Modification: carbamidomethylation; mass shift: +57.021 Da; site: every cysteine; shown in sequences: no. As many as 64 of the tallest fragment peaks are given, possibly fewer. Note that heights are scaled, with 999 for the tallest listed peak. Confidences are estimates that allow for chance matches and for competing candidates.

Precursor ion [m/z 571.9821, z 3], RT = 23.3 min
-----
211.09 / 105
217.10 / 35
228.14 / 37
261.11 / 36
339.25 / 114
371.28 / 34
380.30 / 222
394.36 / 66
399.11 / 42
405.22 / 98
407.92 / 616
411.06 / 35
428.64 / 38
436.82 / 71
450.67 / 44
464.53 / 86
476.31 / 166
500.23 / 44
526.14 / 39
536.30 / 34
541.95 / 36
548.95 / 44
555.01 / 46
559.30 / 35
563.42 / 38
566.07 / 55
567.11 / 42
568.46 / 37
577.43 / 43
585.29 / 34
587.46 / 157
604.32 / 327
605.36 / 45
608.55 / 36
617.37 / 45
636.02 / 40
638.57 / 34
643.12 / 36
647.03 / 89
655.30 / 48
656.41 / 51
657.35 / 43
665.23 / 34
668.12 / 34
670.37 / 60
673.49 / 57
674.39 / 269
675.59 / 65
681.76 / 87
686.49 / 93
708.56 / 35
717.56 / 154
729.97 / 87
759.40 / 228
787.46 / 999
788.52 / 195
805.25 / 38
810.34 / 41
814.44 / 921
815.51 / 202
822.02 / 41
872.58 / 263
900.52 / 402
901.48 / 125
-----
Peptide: LMRSEGIIPIQAGSNK
Chance of being right: 99%
Modified residues: none; Explained intensity: 61%; Bond coverage: 9 of 15; Protein: Calponin-like protein OV9M (clik-1, Q23050); Organism: Caenorhabditis elegans; Measured neutral mass: 1712.924 Da
Fragment assignments: 787.46 -> b7, 814.44 -> y8, 407.92 -> y8(2+), 900.52 -> b8, 604.32 -> y6, 674.39 -> b6, 815.51 -> y8 13C, 788.52 -> b7 13C, 476.31 -> y5, 717.56 -> y7, 901.48 -> b8 13C, 405.22 -> y4, 464.53 -> y9(2+), 675.59 -> b6 13C, 605.36 -> y6 13C, 617.37 -> b5, 261.11 -> y2

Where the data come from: The sample was taken from Caenorhabditis elegans. Recorded for this sample: strain: N2; genotype: wild type; material: whole worms; time: young adult; extract: amyloid enrichment (water-recovered, NaCl-precipitated insoluble fraction). Enzymatic digestion was performed using trypsin. The spectra come from Orbitrap Fusion Lumos, and fragmentation was by HCD. Fragment m/z values are accurate only to about 0.5.